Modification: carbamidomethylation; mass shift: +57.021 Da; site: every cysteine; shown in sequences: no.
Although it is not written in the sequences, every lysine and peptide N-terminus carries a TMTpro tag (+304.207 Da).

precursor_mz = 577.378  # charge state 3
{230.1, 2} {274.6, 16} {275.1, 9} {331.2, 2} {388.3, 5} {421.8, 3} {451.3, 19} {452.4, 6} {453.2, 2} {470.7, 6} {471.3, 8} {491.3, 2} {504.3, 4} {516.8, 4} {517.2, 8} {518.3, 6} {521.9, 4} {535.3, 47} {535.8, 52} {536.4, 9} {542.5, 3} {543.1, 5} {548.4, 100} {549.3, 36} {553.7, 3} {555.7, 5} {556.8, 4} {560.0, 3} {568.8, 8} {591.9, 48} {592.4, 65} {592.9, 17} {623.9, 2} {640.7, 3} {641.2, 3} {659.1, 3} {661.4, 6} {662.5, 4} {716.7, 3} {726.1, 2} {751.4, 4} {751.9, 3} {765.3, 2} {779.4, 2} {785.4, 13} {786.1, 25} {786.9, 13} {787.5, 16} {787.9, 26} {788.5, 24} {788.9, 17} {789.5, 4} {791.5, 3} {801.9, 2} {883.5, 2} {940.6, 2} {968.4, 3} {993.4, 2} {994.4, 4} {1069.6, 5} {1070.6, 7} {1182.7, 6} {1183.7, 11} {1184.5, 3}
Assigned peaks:
m/z 274.6: y2 2+
m/z 451.3: y1
m/z 452.4: y1 M+1
m/z 471.3: b6 2+
m/z 535.8: b7 2+
m/z 548.4: y2
m/z 549.3: y2 M+1
m/z 592.4: b8 2+
m/z 661.4: y3
m/z 662.5: y3 M+1
m/z 940.6: b6
m/z 1069.6: b7
m/z 1182.7: b8
Best match: RVLPVAELPK - very strong
Chemical formula: C68[13C]14H142N16[15N]4O19
Calculated monoisotopic mass: 1729.1111 Da
Bond coverage: 4 of 9
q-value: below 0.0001
Protein match: Acetyl-coenzyme A synthetase (acsA, A0A291QD06)
Protein positions: 597-606

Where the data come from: The sample under study is from Streptomyces formicae. Sample conditions: material: whole-cell biomass; medium: SFM agar; time: 5 days growth. enzyme=trypsin. Fragmentation was carried out by CID, with Orbitrap Eclipse as the instrument. Fragments were measured at unit resolution, so match them within 0.5 m/z.